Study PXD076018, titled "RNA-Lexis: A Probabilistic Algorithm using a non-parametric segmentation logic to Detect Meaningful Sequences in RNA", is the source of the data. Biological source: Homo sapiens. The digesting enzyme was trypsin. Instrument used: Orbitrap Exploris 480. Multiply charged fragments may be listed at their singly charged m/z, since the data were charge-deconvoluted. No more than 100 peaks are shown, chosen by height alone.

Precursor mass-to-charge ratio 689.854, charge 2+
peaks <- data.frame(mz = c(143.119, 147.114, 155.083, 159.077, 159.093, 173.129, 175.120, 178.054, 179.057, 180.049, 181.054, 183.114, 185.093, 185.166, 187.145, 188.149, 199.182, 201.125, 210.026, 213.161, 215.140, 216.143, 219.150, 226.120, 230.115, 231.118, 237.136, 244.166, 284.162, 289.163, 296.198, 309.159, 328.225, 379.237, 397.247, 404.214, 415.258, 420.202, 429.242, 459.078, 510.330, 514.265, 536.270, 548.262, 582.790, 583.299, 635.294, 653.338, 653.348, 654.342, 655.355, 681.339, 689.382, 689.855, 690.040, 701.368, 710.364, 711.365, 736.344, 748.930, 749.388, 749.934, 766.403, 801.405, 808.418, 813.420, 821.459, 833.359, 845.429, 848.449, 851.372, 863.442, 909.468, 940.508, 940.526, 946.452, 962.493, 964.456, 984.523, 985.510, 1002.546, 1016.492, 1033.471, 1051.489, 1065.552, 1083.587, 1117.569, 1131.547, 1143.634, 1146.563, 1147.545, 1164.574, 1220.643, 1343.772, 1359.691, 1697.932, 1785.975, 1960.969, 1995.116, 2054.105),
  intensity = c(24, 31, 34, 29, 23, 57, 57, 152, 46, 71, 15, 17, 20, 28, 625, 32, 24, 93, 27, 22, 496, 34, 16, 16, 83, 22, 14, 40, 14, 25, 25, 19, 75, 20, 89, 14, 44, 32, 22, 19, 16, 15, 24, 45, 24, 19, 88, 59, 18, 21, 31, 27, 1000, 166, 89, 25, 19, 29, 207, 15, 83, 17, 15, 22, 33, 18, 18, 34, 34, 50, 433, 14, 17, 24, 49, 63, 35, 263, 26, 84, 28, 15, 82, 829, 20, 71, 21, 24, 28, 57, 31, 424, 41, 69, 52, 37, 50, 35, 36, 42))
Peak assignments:
- y1 +R, 175.120
- y2 +N, 289.163
- y3 +M, 420.202
- y4 +Q, 548.262
- y5 +S, 635.294
- y6 +T, 736.344
- y7 +D, 851.372
- y8 +L, 964.456
- y9 +S, 1051.489
- y10 +I, 1164.574
- y10²⁺, 582.790
- b2 +TI, 215.140
- b3 +I, 328.225
- b4 +S, 415.258
- y7-H2O, 833.359
- y8-H2O, 946.452
- y9-H2O, 1033.471
- y10-H2O, 1146.563
- y10-NH3, 1147.545
- b4-H2O, 397.247
- b5-H2O, 510.330
- a2, 187.145
- prec-NH3²⁺, 681.339
- prec²⁺, 689.855
- internal-IS-CO, 173.129
- internal-IS-H2O, 183.114
- internal-IS, 201.125
- a2 iso1, 188.149
- b2 iso1, 216.143
Proposed sequence: TIISLDTSQMNR
Confidence: near certain, 99%
Modified residues: none
Chemical formula: C56H99N17O21S
Calculated mass: 1377.6922 Da
Cleavages seen: 10 of 11
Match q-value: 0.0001
Species: Homo sapiens
Observed mass: 1377.693 Da